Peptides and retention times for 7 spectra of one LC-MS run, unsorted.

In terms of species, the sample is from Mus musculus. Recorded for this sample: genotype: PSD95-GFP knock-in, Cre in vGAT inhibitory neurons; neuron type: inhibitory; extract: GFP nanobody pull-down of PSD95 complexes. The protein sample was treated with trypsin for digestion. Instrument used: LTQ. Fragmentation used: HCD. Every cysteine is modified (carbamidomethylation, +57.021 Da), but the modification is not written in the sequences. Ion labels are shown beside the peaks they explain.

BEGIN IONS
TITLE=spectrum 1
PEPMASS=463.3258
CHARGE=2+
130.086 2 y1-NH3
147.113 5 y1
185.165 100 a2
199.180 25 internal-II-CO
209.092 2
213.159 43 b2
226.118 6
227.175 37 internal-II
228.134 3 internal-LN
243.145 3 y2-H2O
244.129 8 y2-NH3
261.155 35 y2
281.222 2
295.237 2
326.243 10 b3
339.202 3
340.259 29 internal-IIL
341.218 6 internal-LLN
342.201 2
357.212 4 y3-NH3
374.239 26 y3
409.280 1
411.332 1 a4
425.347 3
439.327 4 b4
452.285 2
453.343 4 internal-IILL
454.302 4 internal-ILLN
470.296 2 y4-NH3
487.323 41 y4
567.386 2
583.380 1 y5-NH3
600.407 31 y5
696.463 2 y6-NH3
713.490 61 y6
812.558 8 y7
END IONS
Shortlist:
- LVIILLNK	firm, 99%
Elution time: 64.4 minutes

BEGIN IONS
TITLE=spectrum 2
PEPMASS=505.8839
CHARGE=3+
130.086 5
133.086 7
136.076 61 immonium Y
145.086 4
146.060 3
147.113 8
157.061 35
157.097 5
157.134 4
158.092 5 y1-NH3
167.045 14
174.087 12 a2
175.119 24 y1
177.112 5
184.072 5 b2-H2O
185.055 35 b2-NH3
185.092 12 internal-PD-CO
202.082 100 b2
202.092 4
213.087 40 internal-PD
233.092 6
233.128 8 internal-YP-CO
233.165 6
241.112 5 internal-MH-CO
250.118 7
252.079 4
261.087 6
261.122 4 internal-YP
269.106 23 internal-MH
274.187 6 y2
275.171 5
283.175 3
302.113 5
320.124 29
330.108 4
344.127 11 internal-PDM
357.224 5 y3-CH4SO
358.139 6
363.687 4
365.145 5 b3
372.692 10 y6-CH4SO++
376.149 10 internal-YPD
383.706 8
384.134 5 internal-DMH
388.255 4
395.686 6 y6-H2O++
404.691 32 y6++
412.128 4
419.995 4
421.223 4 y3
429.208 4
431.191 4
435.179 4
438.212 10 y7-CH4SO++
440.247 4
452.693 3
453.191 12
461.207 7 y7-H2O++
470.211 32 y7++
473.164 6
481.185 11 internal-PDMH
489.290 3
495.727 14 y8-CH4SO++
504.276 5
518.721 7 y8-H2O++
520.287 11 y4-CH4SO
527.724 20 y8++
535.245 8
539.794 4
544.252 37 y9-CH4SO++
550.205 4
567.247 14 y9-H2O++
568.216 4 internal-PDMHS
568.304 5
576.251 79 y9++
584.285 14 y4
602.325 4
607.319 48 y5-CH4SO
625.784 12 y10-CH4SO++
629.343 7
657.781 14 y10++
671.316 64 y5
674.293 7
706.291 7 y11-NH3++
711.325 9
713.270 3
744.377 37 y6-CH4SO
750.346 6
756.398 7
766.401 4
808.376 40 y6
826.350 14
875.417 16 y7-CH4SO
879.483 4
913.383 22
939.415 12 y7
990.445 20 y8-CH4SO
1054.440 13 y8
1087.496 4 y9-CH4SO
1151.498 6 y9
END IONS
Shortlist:
- SNYPDMHSYM[Oxidation]VR	firm, 99%
Elution time: 30.0 minutes

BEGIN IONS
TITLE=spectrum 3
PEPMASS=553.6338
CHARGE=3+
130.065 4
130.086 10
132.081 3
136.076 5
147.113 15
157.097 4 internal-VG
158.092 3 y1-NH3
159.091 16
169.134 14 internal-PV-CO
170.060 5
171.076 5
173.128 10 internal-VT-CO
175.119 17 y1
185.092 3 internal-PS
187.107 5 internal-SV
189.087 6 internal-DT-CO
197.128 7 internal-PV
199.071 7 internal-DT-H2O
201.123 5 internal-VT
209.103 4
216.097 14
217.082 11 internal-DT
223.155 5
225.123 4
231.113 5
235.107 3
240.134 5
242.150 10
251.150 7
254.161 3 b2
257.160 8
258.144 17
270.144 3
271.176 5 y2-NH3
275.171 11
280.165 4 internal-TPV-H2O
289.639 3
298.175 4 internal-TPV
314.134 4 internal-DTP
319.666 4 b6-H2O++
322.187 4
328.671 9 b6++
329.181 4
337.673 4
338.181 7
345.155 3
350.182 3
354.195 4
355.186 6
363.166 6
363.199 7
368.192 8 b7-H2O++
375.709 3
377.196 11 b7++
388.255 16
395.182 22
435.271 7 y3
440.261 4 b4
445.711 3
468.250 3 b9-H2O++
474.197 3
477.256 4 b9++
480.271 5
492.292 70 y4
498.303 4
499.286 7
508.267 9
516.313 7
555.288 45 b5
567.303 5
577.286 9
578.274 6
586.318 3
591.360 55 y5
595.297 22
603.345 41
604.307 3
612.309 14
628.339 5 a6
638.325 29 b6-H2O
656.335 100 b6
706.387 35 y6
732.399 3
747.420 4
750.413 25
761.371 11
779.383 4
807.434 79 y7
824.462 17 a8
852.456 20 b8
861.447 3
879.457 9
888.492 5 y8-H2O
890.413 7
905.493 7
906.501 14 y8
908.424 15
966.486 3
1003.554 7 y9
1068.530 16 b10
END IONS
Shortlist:
- RPSVDTPVTDVGFLR	firm, 99%
Elution time: 55.7 minutes

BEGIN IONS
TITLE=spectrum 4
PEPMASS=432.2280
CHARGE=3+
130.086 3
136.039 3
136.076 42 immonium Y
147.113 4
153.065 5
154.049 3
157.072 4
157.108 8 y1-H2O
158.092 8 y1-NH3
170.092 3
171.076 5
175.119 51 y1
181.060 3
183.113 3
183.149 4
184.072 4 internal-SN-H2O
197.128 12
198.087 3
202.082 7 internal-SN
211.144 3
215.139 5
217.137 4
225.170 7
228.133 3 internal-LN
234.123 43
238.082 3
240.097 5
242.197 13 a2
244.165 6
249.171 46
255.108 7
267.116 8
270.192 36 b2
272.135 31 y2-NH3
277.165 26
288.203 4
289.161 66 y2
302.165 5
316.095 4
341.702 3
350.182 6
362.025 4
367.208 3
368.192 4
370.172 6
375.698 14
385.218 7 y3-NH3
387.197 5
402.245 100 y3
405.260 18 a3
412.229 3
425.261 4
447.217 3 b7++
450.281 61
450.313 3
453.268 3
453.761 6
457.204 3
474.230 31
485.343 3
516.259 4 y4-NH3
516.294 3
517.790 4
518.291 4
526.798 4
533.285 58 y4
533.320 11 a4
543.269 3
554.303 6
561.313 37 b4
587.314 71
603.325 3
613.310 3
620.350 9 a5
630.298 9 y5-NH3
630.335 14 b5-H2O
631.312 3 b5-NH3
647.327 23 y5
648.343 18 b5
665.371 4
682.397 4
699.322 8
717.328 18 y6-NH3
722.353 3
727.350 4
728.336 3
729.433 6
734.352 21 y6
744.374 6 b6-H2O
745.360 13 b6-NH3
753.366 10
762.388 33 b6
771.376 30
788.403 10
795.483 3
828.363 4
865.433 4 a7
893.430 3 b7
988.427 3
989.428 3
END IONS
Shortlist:
- RIYQSNMLNR	firm, 99%
Elution time: 22.2 minutes

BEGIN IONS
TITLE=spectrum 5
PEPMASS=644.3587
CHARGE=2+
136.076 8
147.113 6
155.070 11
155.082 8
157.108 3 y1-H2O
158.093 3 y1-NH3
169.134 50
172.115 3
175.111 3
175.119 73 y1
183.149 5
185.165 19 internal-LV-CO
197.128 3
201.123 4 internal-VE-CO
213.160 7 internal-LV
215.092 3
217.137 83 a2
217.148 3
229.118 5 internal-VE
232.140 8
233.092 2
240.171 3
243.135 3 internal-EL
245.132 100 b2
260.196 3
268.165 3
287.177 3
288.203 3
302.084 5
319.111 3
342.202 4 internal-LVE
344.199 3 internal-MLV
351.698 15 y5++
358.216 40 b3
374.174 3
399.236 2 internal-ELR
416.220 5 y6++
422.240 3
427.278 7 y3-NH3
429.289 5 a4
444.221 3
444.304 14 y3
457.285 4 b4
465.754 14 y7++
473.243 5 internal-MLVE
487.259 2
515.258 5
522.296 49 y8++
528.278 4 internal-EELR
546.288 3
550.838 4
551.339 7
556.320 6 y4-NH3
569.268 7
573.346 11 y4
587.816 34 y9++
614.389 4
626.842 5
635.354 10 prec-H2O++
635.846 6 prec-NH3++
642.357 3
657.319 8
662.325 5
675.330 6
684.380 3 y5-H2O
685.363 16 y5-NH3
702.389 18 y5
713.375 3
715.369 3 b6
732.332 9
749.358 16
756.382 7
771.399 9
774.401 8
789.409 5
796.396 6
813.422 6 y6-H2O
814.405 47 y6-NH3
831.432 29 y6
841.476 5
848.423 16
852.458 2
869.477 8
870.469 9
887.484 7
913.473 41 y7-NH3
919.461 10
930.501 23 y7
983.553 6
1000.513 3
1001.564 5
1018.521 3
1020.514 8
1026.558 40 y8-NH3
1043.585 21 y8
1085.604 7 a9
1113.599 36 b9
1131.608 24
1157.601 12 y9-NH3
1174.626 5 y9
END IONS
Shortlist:
- LMLVEEELRR	firm, 98%
Elution time: 48.8 minutes

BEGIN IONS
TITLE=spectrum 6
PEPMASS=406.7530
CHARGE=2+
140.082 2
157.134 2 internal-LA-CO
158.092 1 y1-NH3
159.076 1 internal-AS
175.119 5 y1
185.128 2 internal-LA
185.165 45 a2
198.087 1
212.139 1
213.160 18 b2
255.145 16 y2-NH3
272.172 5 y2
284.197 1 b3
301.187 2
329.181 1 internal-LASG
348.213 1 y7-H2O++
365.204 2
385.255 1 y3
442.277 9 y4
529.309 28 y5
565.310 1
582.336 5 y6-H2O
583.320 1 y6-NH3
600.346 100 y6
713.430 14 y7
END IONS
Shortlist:
- VLASGLPR	firm, 99%
Elution time: 24.8 minutes

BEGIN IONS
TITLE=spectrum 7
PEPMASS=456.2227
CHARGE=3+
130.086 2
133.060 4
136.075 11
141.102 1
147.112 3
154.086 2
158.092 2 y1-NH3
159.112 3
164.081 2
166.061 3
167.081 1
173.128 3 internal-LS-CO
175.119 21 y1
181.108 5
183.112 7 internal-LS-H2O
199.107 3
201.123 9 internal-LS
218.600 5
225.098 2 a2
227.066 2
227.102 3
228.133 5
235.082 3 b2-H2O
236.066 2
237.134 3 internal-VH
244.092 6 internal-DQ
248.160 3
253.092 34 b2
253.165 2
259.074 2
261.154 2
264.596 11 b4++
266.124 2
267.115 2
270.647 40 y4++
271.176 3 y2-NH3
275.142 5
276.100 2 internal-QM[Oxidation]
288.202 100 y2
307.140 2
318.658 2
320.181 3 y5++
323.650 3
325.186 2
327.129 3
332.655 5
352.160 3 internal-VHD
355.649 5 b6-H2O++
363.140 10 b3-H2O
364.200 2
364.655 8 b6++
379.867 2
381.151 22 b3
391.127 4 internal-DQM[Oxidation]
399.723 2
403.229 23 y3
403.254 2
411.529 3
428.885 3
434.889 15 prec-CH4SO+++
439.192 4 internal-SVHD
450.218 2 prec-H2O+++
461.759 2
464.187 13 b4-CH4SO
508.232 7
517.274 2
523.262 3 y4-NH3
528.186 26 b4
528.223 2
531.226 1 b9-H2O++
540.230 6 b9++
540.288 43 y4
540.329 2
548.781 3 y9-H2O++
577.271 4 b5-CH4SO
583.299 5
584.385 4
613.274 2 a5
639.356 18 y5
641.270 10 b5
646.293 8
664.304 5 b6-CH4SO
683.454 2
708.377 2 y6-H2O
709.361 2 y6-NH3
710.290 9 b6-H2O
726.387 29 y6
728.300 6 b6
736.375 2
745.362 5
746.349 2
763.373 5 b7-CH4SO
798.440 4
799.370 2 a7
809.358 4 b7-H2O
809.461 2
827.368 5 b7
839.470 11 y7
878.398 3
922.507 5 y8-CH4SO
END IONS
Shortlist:
- HDQM[Oxidation]LSVHDIR	firm, 99%
Elution time: 18.2 minutes